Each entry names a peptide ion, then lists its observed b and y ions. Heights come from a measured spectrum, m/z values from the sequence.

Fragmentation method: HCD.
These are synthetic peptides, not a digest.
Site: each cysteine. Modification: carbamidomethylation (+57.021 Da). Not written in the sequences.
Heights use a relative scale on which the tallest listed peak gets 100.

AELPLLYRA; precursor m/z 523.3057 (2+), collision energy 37
[
201.09 / 59.0 [b2]
246.16 / 2.0 [y2]
314.17 / 2.0 [b3]
366.72 / 25.0 [y6++]
409.22 / 11.0 [y3]
522.30 / 37.0 [y4]
635.39 / 31.0 [y5]
732.44 / 100.0 [y6]
845.52 / 12.0 [y7]
]

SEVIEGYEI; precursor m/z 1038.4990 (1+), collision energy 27
[
217.08 / 37.0 [b2]
316.15 / 100.0 [b3]
429.23 / 34.0 [b4]
558.28 / 17.0 [b5]
610.27 / 22.0 [y5]
615.30 / 23.0 [b6]
778.36 / 19.0 [b7]
907.40 / 14.0 [b8]
]

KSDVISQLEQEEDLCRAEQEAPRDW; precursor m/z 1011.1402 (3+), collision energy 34
[
205.10 / 5.0 [y1]
216.13 / 12.0 [b2]
320.12 / 5.0 [y2]
331.16 / 41.0 [b3]
430.23 / 33.0 [b4]
543.31 / 24.0 [b5]
573.28 / 23.0 [y4]
630.35 / 6.0 [b6]
644.32 / 37.0 [y5]
709.32 / 5.0 [y11++]
758.40 / 9.0 [b7]
765.86 / 82.0 [y12++]
773.36 / 8.0 [y6]
823.37 / 18.0 [y13++]
887.91 / 15.0 [b15++]
901.42 / 19.0 [y7]
952.42 / 13.0 [y15++]
1016.44 / 28.0 [y16++]
1030.46 / 5.0 [y8]
1080.97 / 36.0 [y17++]
1101.50 / 13.0 [y9]
1137.51 / 47.0 [y18++]
1201.54 / 15.0 [y19++]
1245.05 / 100.0 [y20++]
1301.60 / 43.0 [y21++]
1408.64 / 9.0 [y23++]
1452.16 / 20.0 [y24++]
]

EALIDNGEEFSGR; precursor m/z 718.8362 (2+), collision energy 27
[
175.12 / 2.0 [y1]
201.09 / 45.0 [b2]
232.14 / 6.0 [y2]
314.17 / 54.0 [b3]
319.17 / 13.0 [y3]
427.26 / 7.0 [b4]
466.24 / 13.0 [y4]
542.28 / 3.0 [b5]
562.25 / 7.0 [y10++]
595.28 / 15.0 [y5]
618.80 / 9.0 [y11++]
656.33 / 1.0 [b6]
724.33 / 7.0 [y6]
781.35 / 25.0 [y7]
895.39 / 29.0 [y8]
1010.42 / 100.0 [y9]
1123.50 / 36.0 [y10]
1236.59 / 6.0 [y11]
]

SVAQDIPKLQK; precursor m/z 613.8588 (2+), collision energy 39
[
147.11 / 14.3 [y1]
187.11 / 59.7 [b2]
258.14 / 24.7 [b3]
275.17 / 18.2 [y2]
307.21 / 3.9 [y5++]
386.20 / 2.6 [b4]
388.26 / 23.4 [y3]
476.78 / 7.8 [b9++]
501.23 / 2.6 [b5]
516.35 / 10.4 [y4]
520.81 / 2.6 [y9++]
613.40 / 100.0 [y5]
726.49 / 14.3 [y6]
841.51 / 18.2 [y7]
952.55 / 7.8 [b9]
969.57 / 3.9 [y8]
1040.61 / 10.4 [y9]
]

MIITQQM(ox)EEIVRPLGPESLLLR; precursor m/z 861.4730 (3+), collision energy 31
[
175.12 / 25.0 [y1]
245.13 / 100.0 [b2]
358.22 / 21.9 [b3]
459.26 / 12.5 [b4]
601.40 / 10.9 [y5]
625.88 / 26.6 [y11++]
675.42 / 18.8 [y12++]
731.96 / 21.9 [y13++]
796.48 / 23.4 [y14++]
884.52 / 9.4 [y8]
934.52 / 39.1 [y16++]
991.51 / 6.2 [b17++]
998.55 / 34.4 [y17++]
1062.58 / 35.9 [y18++]
1094.66 / 21.9 [y10]
1113.10 / 78.1 [y19++]
1169.64 / 43.8 [y20++]
]

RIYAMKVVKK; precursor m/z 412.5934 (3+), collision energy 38
[
147.11 / 56.0 [y1]
270.19 / 28.0 [b2]
275.21 / 47.0 [y2]
374.28 / 20.0 [y3]
431.75 / 14.0 [b7++]
433.26 / 52.0 [b3]
473.34 / 24.0 [y4]
504.29 / 100.0 [b4]
601.44 / 9.0 [y5]
635.33 / 56.0 [b5]
763.43 / 45.0 [b6]
862.50 / 10.0 [b7]
]

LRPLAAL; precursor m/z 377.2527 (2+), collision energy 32
[
132.10 / 73.0 [y1]
203.14 / 23.0 [y2]
270.19 / 26.0 [b2]
276.19 / 5.0 [b5++]
311.71 / 1.0 [b6++]
367.25 / 1.0 [b3]
480.33 / 28.0 [b4]
484.31 / 1.0 [y5]
551.37 / 100.0 [b5]
622.40 / 56.0 [b6]
640.41 / 2.0 [y6]
]

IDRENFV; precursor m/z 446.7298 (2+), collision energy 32
[
118.09 / 33.0 [y1]
229.12 / 5.0 [b2]
265.15 / 11.0 [y2]
314.66 / 4.0 [b5++]
385.22 / 6.0 [b3]
388.19 / 2.0 [b6++]
514.26 / 11.0 [b4]
628.30 / 100.0 [b5]
664.34 / 8.0 [y5]
775.37 / 35.0 [b6]
779.37 / 25.0 [y6]
]